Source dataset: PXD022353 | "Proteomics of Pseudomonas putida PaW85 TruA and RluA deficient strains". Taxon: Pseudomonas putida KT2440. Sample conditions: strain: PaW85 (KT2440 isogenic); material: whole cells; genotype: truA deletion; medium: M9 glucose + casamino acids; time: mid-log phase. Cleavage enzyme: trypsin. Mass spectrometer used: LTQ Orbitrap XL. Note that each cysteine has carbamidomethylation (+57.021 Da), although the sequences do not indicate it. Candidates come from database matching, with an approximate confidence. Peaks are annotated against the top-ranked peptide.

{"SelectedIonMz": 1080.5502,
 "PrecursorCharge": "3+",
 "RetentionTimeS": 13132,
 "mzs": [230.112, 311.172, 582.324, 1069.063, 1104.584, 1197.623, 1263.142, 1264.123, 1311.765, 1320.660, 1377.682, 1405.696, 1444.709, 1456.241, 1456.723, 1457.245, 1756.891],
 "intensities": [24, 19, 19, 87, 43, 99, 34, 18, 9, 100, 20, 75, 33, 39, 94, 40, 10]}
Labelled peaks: b3 at 230.11, b4-H2O at 311.17, b7-H2O at 582.32, y19^2 at 1069.06, y20^2 at 1104.58, y22^2 at 1197.62, y23^2 at 1263.14, y24^2 at 1320.66, y26^2 at 1405.70, y12 at 1444.71, y27^2 at 1456.24, y15 at 1756.89
Plausible peptides:
* GATVTGIDMGEAPLAVAQLHQLESGVQVEYR	strong, 90%
Elemental formula: C140H227N39O47S
Theoretical neutral mass: 3238.6292 Da
Mass error: -0.1 ppm
Share of listed intensity explained: 76%
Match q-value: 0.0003
From protein: Ubiquinone biosynthesis O-methyltransferase (ubiG, Q88M10)
Neutral mass: 3238.629 Da
Order not fixed by the main ion series: G1-T3, G6-I7, G10-E11, P13-V16, A17-L19, H20-R31